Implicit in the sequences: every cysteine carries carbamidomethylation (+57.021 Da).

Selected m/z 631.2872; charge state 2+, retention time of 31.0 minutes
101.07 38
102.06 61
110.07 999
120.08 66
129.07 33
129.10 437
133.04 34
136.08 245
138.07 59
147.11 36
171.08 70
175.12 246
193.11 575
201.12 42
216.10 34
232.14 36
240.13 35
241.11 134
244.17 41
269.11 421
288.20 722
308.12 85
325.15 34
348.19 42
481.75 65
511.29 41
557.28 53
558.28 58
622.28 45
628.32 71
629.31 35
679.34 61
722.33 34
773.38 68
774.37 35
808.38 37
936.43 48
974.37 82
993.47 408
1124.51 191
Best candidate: HMGGAEFEDIR
Chance of being right: 99%
Elemental formula: C53H80N16O18S
Precursor error: +3.3 ppm
Matched intensity: 62%
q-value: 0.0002
Fragment matches:
101.07 int GA-CO
102.06 immonium E
110.07 immonium H
120.08 immonium F
129.07 int GA
175.12 y1
241.11 a2
269.11 b2
288.20 y2
308.12 b3-H2O
622.28 parent-H2O++
679.34 y5
808.38 y6
974.37 b9
993.47 y9
1124.51 y10

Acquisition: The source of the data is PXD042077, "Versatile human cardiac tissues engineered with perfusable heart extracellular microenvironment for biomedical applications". In terms of species, the sample is from Sus scrofa domesticus. Sample conditions: material: decellularized heart extracellular matrix hydrogel. The peptides come from proteins digested with trypsin. MS/MS on Q Exactive HF, fragmentation by HCD.